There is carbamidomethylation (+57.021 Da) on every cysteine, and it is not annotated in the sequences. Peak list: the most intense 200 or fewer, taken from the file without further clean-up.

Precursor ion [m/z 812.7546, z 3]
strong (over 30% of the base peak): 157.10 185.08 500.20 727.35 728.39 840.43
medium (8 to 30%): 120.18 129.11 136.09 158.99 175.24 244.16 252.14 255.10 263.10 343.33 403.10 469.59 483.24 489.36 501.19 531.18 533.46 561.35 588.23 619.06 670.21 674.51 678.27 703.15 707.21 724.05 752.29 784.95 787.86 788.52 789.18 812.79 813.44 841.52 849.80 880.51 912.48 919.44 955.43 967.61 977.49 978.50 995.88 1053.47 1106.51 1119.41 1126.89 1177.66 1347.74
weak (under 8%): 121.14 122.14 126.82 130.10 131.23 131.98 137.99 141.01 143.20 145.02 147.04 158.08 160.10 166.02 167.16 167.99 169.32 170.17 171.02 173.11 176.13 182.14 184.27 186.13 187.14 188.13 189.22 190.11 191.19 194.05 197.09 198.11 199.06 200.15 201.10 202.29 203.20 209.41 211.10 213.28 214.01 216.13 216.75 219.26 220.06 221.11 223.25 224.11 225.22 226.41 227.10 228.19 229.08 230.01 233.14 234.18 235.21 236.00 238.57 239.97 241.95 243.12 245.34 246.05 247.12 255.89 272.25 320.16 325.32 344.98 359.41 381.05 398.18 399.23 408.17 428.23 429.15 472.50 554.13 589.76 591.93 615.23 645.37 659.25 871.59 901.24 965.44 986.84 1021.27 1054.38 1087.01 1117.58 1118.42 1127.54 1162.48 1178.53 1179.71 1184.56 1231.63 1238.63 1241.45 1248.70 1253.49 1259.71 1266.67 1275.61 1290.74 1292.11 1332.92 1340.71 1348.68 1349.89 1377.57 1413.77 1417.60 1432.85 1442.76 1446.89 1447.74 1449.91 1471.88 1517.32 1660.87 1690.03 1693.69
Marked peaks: 120.18 [imm(F)]; 157.10 [a2 or y1-H2O]; 158.99 [imm(W)]; 185.08 [b2]; 255.10 [y2-NH3]; 403.10 [y3]; 429.15 [b4-H2O]; 483.24 [y4-NH3 or y14(3+)]; 489.36 [y9(2+)]; 500.20 [y4]; 501.19 [y4+i]; 561.35 [b6]; 670.21 [y6]; 674.51 [y13(2+)]; 724.05 [y14(2+)]; 727.35 [y7]; 728.39 [y7+i]; 787.86 [y15(2+)]; 789.18 [y22(3+)]; 840.43 [y8]; 841.52 [y8+i]; 912.48 [b18(2+)]; 977.49 [y9]; 995.88 [y19(2+)]; 1053.47 [y20(2+)]; 1106.51 [y10]; 1126.89 [y21(2+)]; 1177.66 [y11]; 1178.53 [y11+i]; 1259.71 [b12]; 1290.74 [y12]; 1347.74 [y13]; 1348.68 [y13+i]; 1446.89 [y14]; 1447.74 [y14+i]
Potential peptides:
  ALFDGGWDKVGLAEHLGGIPMPR - 99%
Modifications: none
Formula: C111H170N30O30S
Matched intensity: 42%
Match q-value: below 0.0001
Species: Mycolicibacterium smegmatis
Order taken from the database: W7-D8, M21-R23

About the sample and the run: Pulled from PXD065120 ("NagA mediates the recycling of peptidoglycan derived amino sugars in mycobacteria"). The sample analysed here came from Mycolicibacterium smegmatis. Experimental condition: material: whole cells; medium: Middlebrook 7H9; time: mid-exponential phase (OD600 0.8); genotype: wild type. The digestion used trypsin. Note that the instrument was Orbitrap Fusion. Fragment tolerance: 0.5 m/z.